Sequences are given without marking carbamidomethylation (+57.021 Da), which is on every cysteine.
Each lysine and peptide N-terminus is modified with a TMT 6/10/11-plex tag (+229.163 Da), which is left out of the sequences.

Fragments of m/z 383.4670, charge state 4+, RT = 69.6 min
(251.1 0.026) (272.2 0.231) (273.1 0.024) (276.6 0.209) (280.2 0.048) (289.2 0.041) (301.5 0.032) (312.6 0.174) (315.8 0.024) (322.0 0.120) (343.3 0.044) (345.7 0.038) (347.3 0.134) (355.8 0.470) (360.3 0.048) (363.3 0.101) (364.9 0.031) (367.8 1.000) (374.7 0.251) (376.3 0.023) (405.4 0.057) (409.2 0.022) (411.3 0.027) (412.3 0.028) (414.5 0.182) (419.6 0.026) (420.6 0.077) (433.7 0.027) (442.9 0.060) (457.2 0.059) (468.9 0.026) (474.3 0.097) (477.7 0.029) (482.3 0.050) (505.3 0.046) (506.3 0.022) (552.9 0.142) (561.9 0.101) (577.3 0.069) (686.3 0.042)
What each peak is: 272.2 = y_2+, 276.6 = y_7+++, 289.2 = y_5++, 343.3 = b_1+, 345.7 = y_6++, 409.2 = y_3+, 414.5 = y_7++, 442.9 = y_8++, 457.2 = b_2+, 552.9 = b_8-H2O++, 561.9 = b_8++, 577.3 = y_5+, 686.3 = b_4-H2O+
Rank 1: LNW[Trp->Kynurenin]GHIPAHPR
Confidence in the match: 85%
Close rivals: anything else, 15%
Modified residues: oxidation to kynurenine on W3
Calculated mass: 1529.8418 Da
Mass error: -1.9 ppm
Backbone bonds with an ion: 8 of 10
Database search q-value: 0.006
Taxon: Mus musculus
Measured neutral mass: 1529.839 Da
Stretches of unproven order: P7-A8, P10-R11

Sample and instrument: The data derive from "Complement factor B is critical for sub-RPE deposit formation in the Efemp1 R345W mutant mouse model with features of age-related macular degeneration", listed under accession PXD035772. Source species: Mus musculus. Proteins were proteolysed with trypsin. Instrument and fragmentation method: Orbitrap Fusion Lumos, CID. Fragments were measured at unit resolution, so match them within 0.5 m/z.